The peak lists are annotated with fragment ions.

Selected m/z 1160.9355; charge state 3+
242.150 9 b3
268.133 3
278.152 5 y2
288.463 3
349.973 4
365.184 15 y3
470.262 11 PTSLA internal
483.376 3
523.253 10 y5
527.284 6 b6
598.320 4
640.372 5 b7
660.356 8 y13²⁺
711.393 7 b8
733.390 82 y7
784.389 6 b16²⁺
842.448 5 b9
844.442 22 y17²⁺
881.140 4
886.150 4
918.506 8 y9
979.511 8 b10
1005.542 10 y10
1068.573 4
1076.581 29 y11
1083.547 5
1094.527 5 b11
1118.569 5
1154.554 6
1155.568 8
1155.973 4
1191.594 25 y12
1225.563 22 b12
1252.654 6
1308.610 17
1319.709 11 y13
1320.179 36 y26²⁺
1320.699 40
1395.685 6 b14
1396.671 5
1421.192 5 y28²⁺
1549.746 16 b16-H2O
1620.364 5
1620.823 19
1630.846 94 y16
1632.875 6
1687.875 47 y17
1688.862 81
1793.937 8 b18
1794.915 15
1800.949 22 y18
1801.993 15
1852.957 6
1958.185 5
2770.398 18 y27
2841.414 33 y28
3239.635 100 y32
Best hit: AGIPTSLAMHDMGLATIIGPVDKDASGKPLSASMK
Reliability: confident
Mods: none
Elemental formula: C150H254N40O48S3
Matched intensity: 71%
Bond coverage: 22 of 34
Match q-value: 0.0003
Source protein: Transcription initiation factor IIB (tfb1, A0A060HC45)
Protein positions: 63-97

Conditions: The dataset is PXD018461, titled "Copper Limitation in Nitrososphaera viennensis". Derived from Nitrososphaera viennensis EN76. The sample: strain: EN76; material: cells; treatment: copper limitation (TETA chelator); time: 13 days; extract: TRIzol protein extract. Digestion of the proteins employed trypsin. Acquired on Q Exactive Plus. These are deconvoluted peaks, so an ion of higher charge, the precursor included, can appear at its 1+ m/z.